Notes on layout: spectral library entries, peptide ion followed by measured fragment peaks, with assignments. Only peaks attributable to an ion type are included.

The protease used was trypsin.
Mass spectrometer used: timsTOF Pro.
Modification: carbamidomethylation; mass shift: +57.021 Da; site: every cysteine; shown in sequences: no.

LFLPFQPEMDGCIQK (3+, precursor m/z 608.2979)
<peaks>
261.155  520 (b2)
333.085  262 (int. DGC)
355.160  208 (int. QPE)
358.140  156 (int. PEM)
358.214  236 (int. FLP)
373.183  524 (int. PFQ)
374.242  223 (b3)
388.260  200 (y3)
443.301  97 (a4)
464.125  141 (int. MDGC)
471.295  349 (b4)
473.171  91 (int. PEMD)
486.270  205 (int. LPFQ)
531.254  97 (y4-NH3)
548.285  202 (y4)
605.308  806 (y5)
690.218  462 (int. PEMDGC)
720.334  500 (y6)
851.374  881 (y7)
980.409  388 (y8)
1077.466  999 (y9)
1188.492  306 (y10-NH3)
</peaks>
Certainty: 0.99

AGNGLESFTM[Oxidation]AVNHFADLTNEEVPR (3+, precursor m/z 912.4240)
<peaks>
385.216  23 (a5)
396.187  42 (b5-NH3)
413.211  21 (b5)
500.277  11 (y4)
514.264  14 (a6)
542.255  25 (b6)
629.282  19 (b7)
714.345  10 (y12++)
743.364  21 (y6)
844.412  16 (y7)
877.400  16 (b9)
1143.563  21 (y10)
1541.734  47 (y13)
1663.745  29 (b16)
1711.835  38 (y15)
1858.874  56 (y16)
1959.921  83 (y17)
2175.991  45 (y19-H2O)
2194.022  339 (y19)
2306.059  33 (y20-NH3)
2323.060  389 (y20)
2365.043  15 (b22)
2493.161  116 (y22)
2664.226  29 (y24)
2735.269  999 (p)
</peaks>
Certainty: 0.99

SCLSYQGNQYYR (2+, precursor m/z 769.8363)
<peaks>
248.069  170 (b2)
338.183  116 (y2)
361.157  105 (b3)
379.160  45 (int. SYQ)
430.173  215 (b4-H2O)
448.188  162 (b4)
501.246  42 (y3)
593.234  50 (b5-H2O)
629.300  50 (y4)
637.294  40 (y10-H2O++)
721.292  37 (b6-H2O)
722.272  63 (b6-NH3)
743.348  186 (y5)
783.343  55 (y6-NH3)
796.330  49 (b7)
800.366  999 (y6)
911.398  170 (y7-NH3)
928.427  840 (y7)
1021.423  58 (b9-NH3)
1091.487  566 (y8)
1161.513  149 (y9-NH3)
1178.522  871 (y9)
1291.604  357 (y10)
1451.632  124 (y11)
1538.675  511 (p)
</peaks>
Certainty: 0.99

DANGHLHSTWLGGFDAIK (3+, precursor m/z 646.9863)
<peaks>
377.143  47 (int. GGFD)
408.182  74 (b8-NH3++)
446.264  49 (y4)
467.200  160 (a5)
478.163  45 (b5-NH3)
495.197  89 (b5)
593.332  106 (y5)
608.281  282 (b6)
650.348  232 (y6)
657.332  45 (y12-H2O++)
707.370  999 (y7)
717.345  59 (a7)
745.338  230 (b7)
820.454  374 (y8)
832.368  237 (b8)
868.435  81 (y16-NH3++)
915.399  198 (b9-H2O)
916.408  324 (b9-NH3)
933.420  190 (b9)
1006.536  124 (y9)
1101.471  138 (b10-H2O)
</peaks>
Certainty: 0.99